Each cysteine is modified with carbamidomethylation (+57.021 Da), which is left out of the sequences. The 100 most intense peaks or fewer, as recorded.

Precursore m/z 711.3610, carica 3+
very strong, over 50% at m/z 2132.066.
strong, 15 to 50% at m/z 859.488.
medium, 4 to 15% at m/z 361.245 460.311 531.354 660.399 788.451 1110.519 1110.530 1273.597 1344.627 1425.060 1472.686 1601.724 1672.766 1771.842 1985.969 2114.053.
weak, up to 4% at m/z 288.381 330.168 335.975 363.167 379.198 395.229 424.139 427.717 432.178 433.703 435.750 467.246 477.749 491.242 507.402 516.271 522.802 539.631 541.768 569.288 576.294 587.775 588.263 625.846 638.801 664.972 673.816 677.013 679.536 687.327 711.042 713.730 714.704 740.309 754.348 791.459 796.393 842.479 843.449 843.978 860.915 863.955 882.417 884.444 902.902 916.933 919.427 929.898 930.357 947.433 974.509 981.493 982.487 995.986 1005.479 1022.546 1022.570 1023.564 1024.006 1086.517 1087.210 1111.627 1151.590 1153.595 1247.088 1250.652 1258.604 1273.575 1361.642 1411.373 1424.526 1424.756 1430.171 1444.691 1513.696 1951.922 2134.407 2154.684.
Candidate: SPDGHLFQVEYAQEAVK[+86.0368]K
Certainty: fairly confident
Modifications: hydroxyisobutyrylation on K17
Chemical formula: C96H146N24O31
Calculated mass: 2131.0586 Da
Bond coverage: 12 of 17
Measured neutral mass: 2131.061 Da
Cleavage: one end was not made by the enzyme
Residues whose order the peaks leave open: S1-P2, D3-F7
Annotation: 2132.066: p, 859.488: y7, 1985.969: b17, 1601.724: b14, 1344.627: b12, 1472.686: b13, 788.451: y6, 1672.766: b15, 1110.519: b10, 660.399: y5, 460.311: y3, 1771.842: b16, 531.354: y4, 361.245: y2, 1444.691: a13, 1022.546: y8, 754.348: b7, 981.493: b9, 625.846: y10 2+, 882.417: b8, 576.294: y9 2+, 974.509: y16 2+, 842.479: y7-NH3, 1273.575: b11, 491.242: b9 2+, 1250.652: y10, 363.167: int. YAQ, 1151.590: y9

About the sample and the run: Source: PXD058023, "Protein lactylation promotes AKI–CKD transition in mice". The sample material stems from Mus musculus. Conditions of this sample: material: kidney. The protein sample was treated with trypsin for digestion. MS used: timsTOF Pro. These are deconvoluted peaks, so an ion of higher charge, the precursor included, can appear at its 1+ m/z.